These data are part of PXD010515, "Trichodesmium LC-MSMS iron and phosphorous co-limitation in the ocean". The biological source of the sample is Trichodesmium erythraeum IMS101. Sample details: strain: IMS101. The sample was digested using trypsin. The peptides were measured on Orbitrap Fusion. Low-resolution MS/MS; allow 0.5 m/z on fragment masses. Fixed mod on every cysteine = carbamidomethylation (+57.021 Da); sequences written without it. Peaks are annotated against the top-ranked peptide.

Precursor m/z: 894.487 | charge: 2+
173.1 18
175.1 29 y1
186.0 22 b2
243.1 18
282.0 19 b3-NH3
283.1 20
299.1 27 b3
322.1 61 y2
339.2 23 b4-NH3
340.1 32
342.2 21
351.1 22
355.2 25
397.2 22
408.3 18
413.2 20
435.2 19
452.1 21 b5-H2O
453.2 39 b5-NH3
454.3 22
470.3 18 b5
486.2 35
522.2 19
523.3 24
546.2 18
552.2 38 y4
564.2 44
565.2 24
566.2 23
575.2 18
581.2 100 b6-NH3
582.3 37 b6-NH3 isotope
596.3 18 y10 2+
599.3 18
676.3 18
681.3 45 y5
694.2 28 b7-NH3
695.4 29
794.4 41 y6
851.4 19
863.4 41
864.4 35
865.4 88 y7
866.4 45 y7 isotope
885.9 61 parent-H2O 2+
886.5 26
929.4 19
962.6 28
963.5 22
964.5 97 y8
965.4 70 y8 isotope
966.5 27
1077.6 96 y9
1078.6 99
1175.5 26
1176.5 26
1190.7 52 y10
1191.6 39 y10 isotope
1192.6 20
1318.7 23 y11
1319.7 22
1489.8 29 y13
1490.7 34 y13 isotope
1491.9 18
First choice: QGIGNQLLVALETEFR
Reliability: 99%
Mods: none
Monoisotopic mass: 1786.9577 Da
From protein: GCN5-related N-acetyltransferase (Tery_0901, Q117M2)
Taxon: Trichodesmium erythraeum
Measured neutral mass: 1786.959 Da